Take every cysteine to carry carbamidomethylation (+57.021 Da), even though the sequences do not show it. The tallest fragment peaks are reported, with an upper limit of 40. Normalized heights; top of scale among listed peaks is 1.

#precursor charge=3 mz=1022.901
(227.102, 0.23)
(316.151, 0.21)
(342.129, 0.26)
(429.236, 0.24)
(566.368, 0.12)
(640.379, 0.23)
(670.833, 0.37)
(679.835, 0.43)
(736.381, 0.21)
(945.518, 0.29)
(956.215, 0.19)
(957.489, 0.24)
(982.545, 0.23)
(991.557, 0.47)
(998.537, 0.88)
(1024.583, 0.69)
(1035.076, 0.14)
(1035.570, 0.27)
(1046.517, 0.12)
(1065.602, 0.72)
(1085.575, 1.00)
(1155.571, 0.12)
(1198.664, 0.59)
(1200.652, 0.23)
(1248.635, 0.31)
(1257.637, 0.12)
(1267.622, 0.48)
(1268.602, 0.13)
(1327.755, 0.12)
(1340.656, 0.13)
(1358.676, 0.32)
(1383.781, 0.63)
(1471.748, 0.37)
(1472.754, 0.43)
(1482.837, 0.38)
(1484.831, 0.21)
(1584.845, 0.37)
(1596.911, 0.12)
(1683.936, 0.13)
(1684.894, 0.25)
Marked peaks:
998.54 → y8
1085.58 → y9 +S
1198.66 → y10 +L
1383.78 → y12 +GK
1482.84 → y13 +V
316.15 → b3 +SDL
429.24 → b4 +L
957.49 → b9
1257.64 → b11 +WN
1358.68 → b12 +T
679.84 → b12++
1471.75 → b13 +L
736.38 → b13++
1584.85 → b14 +I
1683.94 → b15 +V
991.56 → b18++ +GKL
1035.08 → b19++ +S
1340.66 → b12-H2O
670.83 → b12-H2O++
982.55 → b18-H2O++
1035.57 → b19++ iso1
1472.75 → b13 iso1
Ranking:
1. SDLLLSGRDWNTLIVGKLSPWIRPDSK (confidence 0.90)
Calculated monoisotopic mass: 3065.6662 Da | Intensity explained: 63% | Cleavages seen: 11 of 26 | Source protein: Protein arginine N-methyltransferase 5 (PRMT5, O14744) | Protein's organism: Homo sapiens | Measured neutral mass: 3065.681 Da | Order taken from the database: S1-L3, L5-D9, W10-N11, G16-K17, P20-K27

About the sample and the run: The sample was obtained from Homo sapiens. Experimental condition: strain: HEK293T; material: cells; treatment: paclitaxel (mitotic arrest); time: mitosis; medium: DMEM with 10% fetal bovine serum; extract: anti-FLAG immunoprecipitation, in-gel digest. Digestion protease: trypsin. Tandem mass spectra were obtained on Q Exactive HF by means of HCD fragmentation.